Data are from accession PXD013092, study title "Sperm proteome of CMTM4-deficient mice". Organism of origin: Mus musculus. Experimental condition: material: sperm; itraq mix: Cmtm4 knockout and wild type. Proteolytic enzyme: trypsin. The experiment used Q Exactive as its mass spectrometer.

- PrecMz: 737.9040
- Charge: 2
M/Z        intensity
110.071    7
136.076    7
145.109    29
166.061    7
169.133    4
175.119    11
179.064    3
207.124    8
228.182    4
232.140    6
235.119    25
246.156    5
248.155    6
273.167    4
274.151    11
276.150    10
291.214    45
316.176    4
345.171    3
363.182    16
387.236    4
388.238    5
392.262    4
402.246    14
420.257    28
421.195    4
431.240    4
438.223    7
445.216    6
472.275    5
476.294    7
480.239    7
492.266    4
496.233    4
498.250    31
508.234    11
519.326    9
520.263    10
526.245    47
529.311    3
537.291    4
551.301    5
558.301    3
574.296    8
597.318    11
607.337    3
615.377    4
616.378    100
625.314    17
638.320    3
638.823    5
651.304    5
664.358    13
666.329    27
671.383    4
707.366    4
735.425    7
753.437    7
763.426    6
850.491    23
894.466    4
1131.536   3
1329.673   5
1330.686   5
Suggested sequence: (itraq4)-MSYVPHPVEK(itraq4)
Posterior probability: 99%
Elemental formula: C62[13C]6H107N15[15N]2O17S
Calculated monoisotopic mass: 1473.7894 Da
Mass error: +2.8 ppm
Intensity explained: 66%
Bond coverage: 9 of 9
Source protein: Stabilizer of axonemal microtubules 1 (Saxo1, B1AXP3)
Residues: 211-220
Interpreted peaks: imm(H) at 110.071; imm(Y) at 136.076; intact tag at 145.109; internal PH-CO at 207.124; internal PH at 235.119; a1+ at 248.155; b1+ at 276.150; y1+ at 291.214; b2-H2O+ at 345.171; b2+ at 363.182; y2-H2O+ at 402.246; y2+ at 420.257; internal VPHP at 431.240; a3+ at 498.250; b3-H2O+ at 508.234; y3+ at 519.326; b3+ at 526.245; a4+ at 597.318; y4+ at 616.378; b4+ at 625.314; y5-H2O+ at 735.425; y5+ at 753.437; y6+ at 850.491